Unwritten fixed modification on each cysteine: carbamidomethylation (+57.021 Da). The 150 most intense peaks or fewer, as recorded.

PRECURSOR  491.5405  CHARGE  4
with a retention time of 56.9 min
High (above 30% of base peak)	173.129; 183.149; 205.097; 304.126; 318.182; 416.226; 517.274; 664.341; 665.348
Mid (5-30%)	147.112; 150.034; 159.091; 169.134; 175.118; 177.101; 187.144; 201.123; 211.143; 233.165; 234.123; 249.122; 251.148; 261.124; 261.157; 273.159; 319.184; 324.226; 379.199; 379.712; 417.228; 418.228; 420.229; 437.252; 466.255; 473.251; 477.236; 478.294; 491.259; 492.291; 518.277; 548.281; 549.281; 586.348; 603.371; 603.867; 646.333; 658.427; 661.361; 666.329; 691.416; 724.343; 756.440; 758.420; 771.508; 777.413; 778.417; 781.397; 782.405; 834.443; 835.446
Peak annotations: y1+ +K 147.112 | y5+ 548.281 | y6+ +L 661.361 | y7+ +P 758.420 | y7++ 379.712 | b8++ 478.294 | b10++ +LH 603.371 | y3-H2O+ 416.226 | y4-H2O+ 473.251 | Imm-W 159.091 | y3-H2O+ M+1 417.228 | y5+ M+1 549.281 | b10++ M+1 603.867
Peptide call: GYRRPVLLLHPLGGWTK (prob. 90%)
Elemental formula: C93H147N27O20
Calculated mass: 1962.1316 Da
Matched intensity: 21%
Bond coverage: 5 of 16
From protein: Bifunctional 3'-phosphoadenosine 5'-phosphosulfate synthase 1 (PAPSS1, A0A3Q1MH62)
Protein's organism: Bos taurus
Measured neutral mass: 1962.133 Da
Probably co-isolated: FGLFTPGSR, charge 2, m/z 491.26; its peaks: y1+ 175.118 | b2+ 205.097 | b3+ 318.182 | y5+ 517.274 | y6+ 664.341 | y8+ 834.443

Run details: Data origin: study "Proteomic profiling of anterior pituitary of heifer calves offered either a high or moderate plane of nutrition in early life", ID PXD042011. The origin of the sample is Bos taurus. Sample details: material: anterior pituitary; time: 21 weeks of age. The protease here was trypsin. Note that the data were acquired on Q Exactive HF with HCD fragmentation.